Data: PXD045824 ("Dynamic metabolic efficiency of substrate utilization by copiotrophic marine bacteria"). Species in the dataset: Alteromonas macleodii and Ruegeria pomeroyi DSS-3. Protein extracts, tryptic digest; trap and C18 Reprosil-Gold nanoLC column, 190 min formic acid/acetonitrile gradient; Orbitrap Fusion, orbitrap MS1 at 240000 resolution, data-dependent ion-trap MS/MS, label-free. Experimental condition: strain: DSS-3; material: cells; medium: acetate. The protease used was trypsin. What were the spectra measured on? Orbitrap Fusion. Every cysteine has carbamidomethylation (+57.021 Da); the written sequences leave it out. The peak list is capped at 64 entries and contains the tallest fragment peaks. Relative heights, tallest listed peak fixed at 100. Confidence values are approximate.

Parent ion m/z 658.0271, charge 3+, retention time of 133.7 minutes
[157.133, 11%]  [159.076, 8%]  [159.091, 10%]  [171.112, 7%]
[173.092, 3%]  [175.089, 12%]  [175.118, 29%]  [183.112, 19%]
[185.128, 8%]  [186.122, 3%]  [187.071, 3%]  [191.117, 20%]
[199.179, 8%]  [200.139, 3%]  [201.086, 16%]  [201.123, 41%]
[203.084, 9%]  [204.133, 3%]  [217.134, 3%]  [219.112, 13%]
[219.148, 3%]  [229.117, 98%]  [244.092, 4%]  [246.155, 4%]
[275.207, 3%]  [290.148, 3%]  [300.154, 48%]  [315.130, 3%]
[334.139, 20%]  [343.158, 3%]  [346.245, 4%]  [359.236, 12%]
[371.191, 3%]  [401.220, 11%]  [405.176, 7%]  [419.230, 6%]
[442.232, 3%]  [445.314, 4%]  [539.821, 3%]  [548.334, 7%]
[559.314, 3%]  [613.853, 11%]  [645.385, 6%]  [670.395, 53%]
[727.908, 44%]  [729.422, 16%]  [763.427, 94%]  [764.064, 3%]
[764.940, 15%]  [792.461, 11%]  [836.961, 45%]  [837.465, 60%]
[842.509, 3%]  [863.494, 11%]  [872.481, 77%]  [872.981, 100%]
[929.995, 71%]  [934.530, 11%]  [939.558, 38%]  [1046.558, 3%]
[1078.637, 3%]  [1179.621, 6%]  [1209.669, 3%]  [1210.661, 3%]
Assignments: y1 +R (175.118); y2 +A (246.155); y3 +I (359.236); y5 +AE (559.314); y7 +GL (729.422); y8 +L (842.509); y9 +P (939.558); y10 2+ +R (548.334); y11 2+ +M (613.853); y12 2+ +L (670.395); y13 2+ +D (727.908); y14 2+ +A (763.427); y15 2+ +F (836.961); y16 2+ +A (872.481); y17 2+ +D (929.995); b2 +ID (229.117); b3 +A (300.154); y10-NH3 (1078.637); y10-NH3 2+ (539.821); y11-NH3 (1209.669); a2 (201.123); int(LA-CO) (157.133); int(DA-CO) (159.076); int(LG) (171.112); int(AE-CO) (173.092); int(LA) (185.128); int(DA) (187.071); int(AF-CO) (191.117); int(AE) (201.086); int(AF) (219.112); int(AFA) (290.148); int(DAF) (334.139); int(GLAE) (371.191); int(DAFA) (405.176); y15 2+ 13C (837.465); y16 2+ 13C (872.981)
Candidates:
#1 IDAFADLMRPLGLAEIAR, probability 99%
Modified residues: none | Chemical formula: C88H146N24O25S | Monoisotopic mass: 1971.0612 Da | Error: -0.9 ppm | Species: Ruegeria pomeroyi | Measured neutral mass: 1971.059 Da | Residues whose order the peaks leave open: G12-L13, A14-E15
Probable co-eluting peptide: AMTDFASASAEVAAENMAAFAEVAKK (4+, m/z 658.57): b2 (203.084); y2 (275.207); y3 (346.245); y4 (445.314); y7 (792.461); y8 (863.494); y9 (934.530); y11 (1179.621)